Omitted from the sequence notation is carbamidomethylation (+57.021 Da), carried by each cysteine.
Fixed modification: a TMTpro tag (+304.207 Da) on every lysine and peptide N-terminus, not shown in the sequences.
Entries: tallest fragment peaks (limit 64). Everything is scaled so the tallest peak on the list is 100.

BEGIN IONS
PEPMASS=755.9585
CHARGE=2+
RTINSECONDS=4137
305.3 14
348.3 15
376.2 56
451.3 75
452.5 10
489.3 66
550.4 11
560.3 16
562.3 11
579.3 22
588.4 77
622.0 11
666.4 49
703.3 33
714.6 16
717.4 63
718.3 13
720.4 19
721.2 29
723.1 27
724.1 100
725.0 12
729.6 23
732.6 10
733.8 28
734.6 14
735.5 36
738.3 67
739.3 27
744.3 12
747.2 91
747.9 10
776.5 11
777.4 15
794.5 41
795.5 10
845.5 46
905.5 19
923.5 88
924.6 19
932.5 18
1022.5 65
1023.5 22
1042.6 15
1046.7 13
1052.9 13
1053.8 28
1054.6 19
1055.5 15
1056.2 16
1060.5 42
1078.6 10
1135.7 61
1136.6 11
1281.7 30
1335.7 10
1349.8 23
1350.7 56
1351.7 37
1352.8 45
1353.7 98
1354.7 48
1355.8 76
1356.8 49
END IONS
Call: ALVEQSQK
How sure: 99%
Alternatives: nothing close
Chemical formula: C54[13C]14H117N13[15N]4O20
Precursor mass error: +0.8 ppm
Bonds covered: 7 of 7
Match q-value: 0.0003
Source protein: RAB6-interacting golgin (GORAB, Q5T7V8)
Position in protein: 43-50
Protein's organism: Homo sapiens
Stretches of unproven order: none
Peak identities:
mz,ion
451.3,y1+
579.3,y2+
666.4,y3+
794.5,y4+
923.5,y5+
1022.5,y6+
1135.7,y7+
376.2,b1+
489.3,b2+
588.4,b3+
717.4,b4+
845.5,b5+
932.5,b6+
1060.5,b7+
562.3,y2-NH3+
776.5,y4-H2O+
777.4,y4-NH3+
905.5,y5-H2O+
1042.6,b7-H2O+
348.3,a1+
560.3,a3+
747.2,p-H2O++
452.5,y1+ M+1
718.3,b4+ M+1
795.5,y4+ M+1
924.6,y5+ M+1
1023.5,y6+ M+1
1136.6,y7+ M+1

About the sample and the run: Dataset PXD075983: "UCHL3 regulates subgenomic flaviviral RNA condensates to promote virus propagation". Taxon: Homo sapiens. Sample conditions: strain: HEK293; material: streptavidin pulldown of cell lysate; extract: biotinylated proteins (BASU proximity labelling, streptavidin enrichment); mixed conditions: ZIKV sfRNA-BoxB or control RNA motif, Zika virus or mock infection. The digesting enzyme was trypsin. The peptide ions were fragmented by CID; the mass spectrometer was Q Exactive HF. Low-resolution MS/MS; allow 0.5 m/z on fragment masses.